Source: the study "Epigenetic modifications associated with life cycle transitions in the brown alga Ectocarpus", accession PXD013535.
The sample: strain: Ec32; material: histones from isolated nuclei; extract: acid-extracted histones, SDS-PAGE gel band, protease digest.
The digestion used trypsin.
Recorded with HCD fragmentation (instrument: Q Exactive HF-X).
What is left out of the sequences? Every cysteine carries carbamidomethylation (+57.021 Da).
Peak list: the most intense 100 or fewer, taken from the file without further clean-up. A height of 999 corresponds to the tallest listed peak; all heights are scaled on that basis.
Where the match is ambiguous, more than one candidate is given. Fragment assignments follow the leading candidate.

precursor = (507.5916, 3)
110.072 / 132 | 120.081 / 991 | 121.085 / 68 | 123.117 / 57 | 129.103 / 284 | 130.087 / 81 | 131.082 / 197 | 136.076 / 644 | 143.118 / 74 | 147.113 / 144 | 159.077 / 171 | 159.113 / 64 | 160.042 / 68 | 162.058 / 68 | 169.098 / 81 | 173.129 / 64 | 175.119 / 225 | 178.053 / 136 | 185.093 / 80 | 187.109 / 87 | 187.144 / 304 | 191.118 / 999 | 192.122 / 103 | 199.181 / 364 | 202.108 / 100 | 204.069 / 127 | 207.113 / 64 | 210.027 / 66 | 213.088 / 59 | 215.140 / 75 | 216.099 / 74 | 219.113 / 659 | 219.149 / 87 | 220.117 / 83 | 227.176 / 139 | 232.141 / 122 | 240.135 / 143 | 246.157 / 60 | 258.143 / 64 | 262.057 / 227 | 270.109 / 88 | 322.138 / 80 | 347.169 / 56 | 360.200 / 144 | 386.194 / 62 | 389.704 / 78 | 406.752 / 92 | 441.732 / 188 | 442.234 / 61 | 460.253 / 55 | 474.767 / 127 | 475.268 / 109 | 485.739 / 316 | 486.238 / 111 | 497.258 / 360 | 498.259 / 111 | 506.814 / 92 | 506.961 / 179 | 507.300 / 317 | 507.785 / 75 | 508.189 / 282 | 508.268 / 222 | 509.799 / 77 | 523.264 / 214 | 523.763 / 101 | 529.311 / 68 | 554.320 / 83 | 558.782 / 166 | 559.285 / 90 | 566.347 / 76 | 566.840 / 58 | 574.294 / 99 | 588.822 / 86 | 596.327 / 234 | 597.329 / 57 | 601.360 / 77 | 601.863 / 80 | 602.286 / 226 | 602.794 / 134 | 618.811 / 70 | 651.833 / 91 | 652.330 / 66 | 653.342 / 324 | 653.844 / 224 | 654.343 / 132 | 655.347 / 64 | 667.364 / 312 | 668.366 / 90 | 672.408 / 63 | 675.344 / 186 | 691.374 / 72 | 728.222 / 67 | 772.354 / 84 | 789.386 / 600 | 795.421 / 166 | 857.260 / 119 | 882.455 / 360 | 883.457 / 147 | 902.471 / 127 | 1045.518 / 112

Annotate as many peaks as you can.
m/z 175.12: y1
m/z 246.16: y2
m/z 360.20: y3
m/z 497.26: y4
m/z 596.33: y5
m/z 667.36: y6
m/z 795.42: y7
m/z 882.46: y8
m/z 441.73: y8^2
m/z 1045.52: y9
m/z 523.26: y9^2
m/z 558.78: y10^2
m/z 651.83: y12^2
m/z 219.11: b2
m/z 389.70: y7-NH3^2
m/z 191.12: a2
m/z 131.08: int SA-CO
m/z 159.08: int SA
m/z 159.11: int VS-CO
m/z 169.10: int VS-H2O
m/z 187.11: int VS
m/z 216.10: int SQ
m/z 240.14: int VSA-H2O
m/z 258.14: int VSA
m/z 322.14: int SAY
m/z 110.07: imm(H)
m/z 120.08: imm(F)
m/z 136.08: imm(Y)
m/z 121.09: imm(F) M+1
m/z 192.12: a2 M+1
m/z 220.12: b2 M+1
m/z 442.23: y8^2 M+1
m/z 498.26: y4 M+1
m/z 523.76: y9^2 M+1
m/z 559.29: y10^2 M+1
m/z 597.33: y5 M+1
m/z 652.33: y12^2 M+1
m/z 668.37: y6 M+1
m/z 883.46: y8 M+1

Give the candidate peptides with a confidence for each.
AFVSAYSQAVHNAR
Certainty: firm, 99%
Likely co-fragmented peptide: ILNTNIDGR [z=2] - b2 227.18, y2 232.14, y3 347.17, y4 460.25, y5 574.29, y6 675.34, y7 789.39, y8 902.47